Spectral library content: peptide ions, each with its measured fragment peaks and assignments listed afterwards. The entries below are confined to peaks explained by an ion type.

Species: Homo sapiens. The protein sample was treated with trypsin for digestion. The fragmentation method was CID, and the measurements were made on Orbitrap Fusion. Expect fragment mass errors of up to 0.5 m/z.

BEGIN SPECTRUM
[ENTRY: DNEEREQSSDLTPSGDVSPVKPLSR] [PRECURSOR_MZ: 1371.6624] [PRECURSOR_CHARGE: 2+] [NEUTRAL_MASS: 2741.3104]
(644.4,4) (b(5)), (773.3,6) (b(6)), (796.6,6) (y(7)), (982.7,95) (y(9)), (983.7,28) (y(9) 13C), (1075.4,11) (b(9)), (1079.6,5) (y(10)-H2O), (1128.3,38) (y(21)^2)
(1172.6,7) (b(10)-H2O), (1173.5,13) (b(10)-NH3), (1190.5,88) (b(10)), (1191.5,18) (b(10) 13C), (1192.7,19) (y(22)^2), (1257.2,6) (y(23)^2), (1286.7,6) (b(11)-NH3), (1303.5,4) (b(11))
(1305.3,16) (y(24)-H2O^2), (1314.2,100) (y(24)^2), (1321.9,4) (y(13)-NH3), (1338.8,10) (y(13)), (1339.7,10) (y(13) 13C), (1404.6,7) (b(12)), (1439.8,4) (y(14)), (1535.9,4) (y(15)-NH3)
(1553.0,77) (y(15)), (1554.1,36) (y(15) 13C), (1645.8,5) (b(15)), (1742.8,6) (b(16)-H2O), (1743.8,8) (b(16)-NH3), (1760.8,52) (b(16)), (1761.8,29) (b(16) 13C), (1842.2,4) (y(18))
(1859.9,6) (b(17)), (1953.1,7) (y(19)-NH3), (1970.1,4) (y(19))
END SPECTRUM
Confidence in the match: confident, 99%

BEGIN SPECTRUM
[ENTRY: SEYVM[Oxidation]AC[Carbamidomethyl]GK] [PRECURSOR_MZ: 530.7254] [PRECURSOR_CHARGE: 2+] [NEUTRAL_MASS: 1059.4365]
(189.1,14) (a(2)), (204.1,6) (y(2)), (217.1,35) (b(2)), (364.2,9) (y(3)), (380.1,26) (b(3)), (381.1,4) (b(3) 13C), (422.8,65) (y(7)^2), (435.1,24) (y(4))
(479.2,18) (b(4)), (480.2,8) (b(4) 13C), (521.8,18) (p-H2O^2), (582.4,38) (y(5)), (583.2,14) (y(5) 13C), (626.3,9) (b(5)), (681.4,39) (y(6)), (682.4,16) (y(6) 13C)
(697.4,6) (b(6)), (698.4,2) (b(6) 13C), (844.5,100) (y(7)), (845.4,49) (y(7) 13C), (857.4,9) (b(7)), (858.4,6) (b(7) 13C), (914.4,4) (b(8)), (915.4,2) (b(8) 13C)
END SPECTRUM
Confidence in the match: confident, 99%